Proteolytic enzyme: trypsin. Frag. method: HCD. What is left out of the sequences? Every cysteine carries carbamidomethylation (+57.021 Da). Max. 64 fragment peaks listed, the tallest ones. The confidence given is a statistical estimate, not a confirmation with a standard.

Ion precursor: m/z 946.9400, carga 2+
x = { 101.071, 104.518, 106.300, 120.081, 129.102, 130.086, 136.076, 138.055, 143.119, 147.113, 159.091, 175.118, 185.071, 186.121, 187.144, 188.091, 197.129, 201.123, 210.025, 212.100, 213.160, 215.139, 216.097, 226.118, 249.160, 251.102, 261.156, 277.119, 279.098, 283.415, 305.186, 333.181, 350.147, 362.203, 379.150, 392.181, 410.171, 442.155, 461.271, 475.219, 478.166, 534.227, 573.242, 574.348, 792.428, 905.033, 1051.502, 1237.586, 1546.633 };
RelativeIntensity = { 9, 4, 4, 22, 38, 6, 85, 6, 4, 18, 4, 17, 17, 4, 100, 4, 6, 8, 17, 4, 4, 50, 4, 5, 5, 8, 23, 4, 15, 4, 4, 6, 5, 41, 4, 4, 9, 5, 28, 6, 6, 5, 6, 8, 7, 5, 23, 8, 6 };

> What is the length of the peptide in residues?
16 amino acid residues.

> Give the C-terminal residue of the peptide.
Lysine [K].

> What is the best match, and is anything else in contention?
TLYDYWGSDSMIVTNK
Assignment confidence: 99%
Competing matches: nothing close

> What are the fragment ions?
y1-H2O 129.102
y1-NH3 130.086
immonium Y 136.076
y1 147.113
immonium W 159.091
a2 187.144
b2-H2O 197.129
VT internal 201.123
IV internal 213.160
b2 215.139
TN internal 216.097
YD-CO internal 251.102
y2 261.156
YD internal 279.098
YW internal 350.147
y3 362.203
LYD internal 392.181
y4 461.271
b4-H2O 475.219
y7 792.428
y10 1051.502
y11 1237.586

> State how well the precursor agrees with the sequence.
Referenced to the computed m/z of 946.9404, the error is -0.4 ppm.

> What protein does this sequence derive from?
Disintegrin and metalloproteinase domain-containing protein 32 (ADAM32, Q8TC27), residues 197 to 212.